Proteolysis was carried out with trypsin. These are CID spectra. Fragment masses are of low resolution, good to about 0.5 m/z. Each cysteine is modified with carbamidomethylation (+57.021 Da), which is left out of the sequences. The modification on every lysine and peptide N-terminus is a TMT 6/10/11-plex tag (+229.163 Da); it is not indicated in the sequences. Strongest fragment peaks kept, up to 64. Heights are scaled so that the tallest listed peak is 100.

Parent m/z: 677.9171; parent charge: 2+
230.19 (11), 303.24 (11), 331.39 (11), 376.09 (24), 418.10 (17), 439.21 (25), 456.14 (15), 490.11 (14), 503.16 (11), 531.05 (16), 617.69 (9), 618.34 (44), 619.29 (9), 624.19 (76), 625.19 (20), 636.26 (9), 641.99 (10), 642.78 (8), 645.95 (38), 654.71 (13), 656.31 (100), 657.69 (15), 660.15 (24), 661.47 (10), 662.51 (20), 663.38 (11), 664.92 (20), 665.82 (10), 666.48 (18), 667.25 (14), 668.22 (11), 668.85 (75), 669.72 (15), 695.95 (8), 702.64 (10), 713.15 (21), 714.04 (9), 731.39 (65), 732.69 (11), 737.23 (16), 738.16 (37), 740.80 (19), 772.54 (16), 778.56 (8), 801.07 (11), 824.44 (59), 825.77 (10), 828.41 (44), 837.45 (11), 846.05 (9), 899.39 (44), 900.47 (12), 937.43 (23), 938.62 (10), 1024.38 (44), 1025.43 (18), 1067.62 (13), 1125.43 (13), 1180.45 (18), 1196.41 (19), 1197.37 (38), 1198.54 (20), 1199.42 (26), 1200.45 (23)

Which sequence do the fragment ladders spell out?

Precursor record: m/z 677.9171 | charge 2+ | neutral mass 1353.820 Da.

y ladder, read from the C-terminal end, beginning with water plus a proton (19.018):
y? 456.14: +437.12 = a gap, not read here
y? 624.19: +168.05 = a gap consistent with A + P
y? 737.23: +113.04 = L/I
y? 824.44: +87.21 = S
y? 937.43: +112.99 = L/I
y? 1024.38: +86.95 = S
The whole peptide (MH+) lies 330.45 above the last y ion, matching T with the terminal +229.16

b ladder from the N-terminus, baseline proton = 1.007:
b2 418.10: +417.09 = a gap consistent with G + M, or S + T, after taking off the terminal +229.16
b3 531.05: +112.95 = L/I
b4 618.34: +87.29 = S
b5 731.39: +113.05 = L/I
b6 828.41: +97.02 = P
b7 899.39: +70.98 = A
b9 1067.62: +168.23 = a gap consistent with A + P
b10 1180.45: +112.83 = L/I
From the last b ion to the whole peptide (MH+ - H2O): 156.37 = R

That gives TSLSLPA(168.23 Da)LR; these steps do not settle the rest. Any L could be I.

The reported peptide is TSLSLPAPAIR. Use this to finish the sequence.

168.23 = PA (calculated 168.090)
Its calculated mass is 1353.818 Da, and the precursor gives 1353.820.

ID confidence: very strong, 99%
Explained peaks:
m/z 456.14: y4+
m/z 624.19: y6+
m/z 737.23: y7+
m/z 824.44: y8+
m/z 937.43: y9+
m/z 1024.38: y10+
m/z 418.10: b2+
m/z 531.05: b3+
m/z 618.34: b4+
m/z 731.39: b5+
m/z 828.41: b6+
m/z 899.39: b7+
m/z 1067.62: b9+
m/z 1180.45: b10+
m/z 439.21: y4-NH3+
m/z 303.24: a1+
m/z 503.16: a3+
m/z 668.85: precursor-H2O++
m/z 619.29: b4+ isotope
m/z 625.19: y6+ isotope
m/z 900.47: b7+ isotope
m/z 938.62: y9+ isotope
m/z 1025.43: y10+ isotope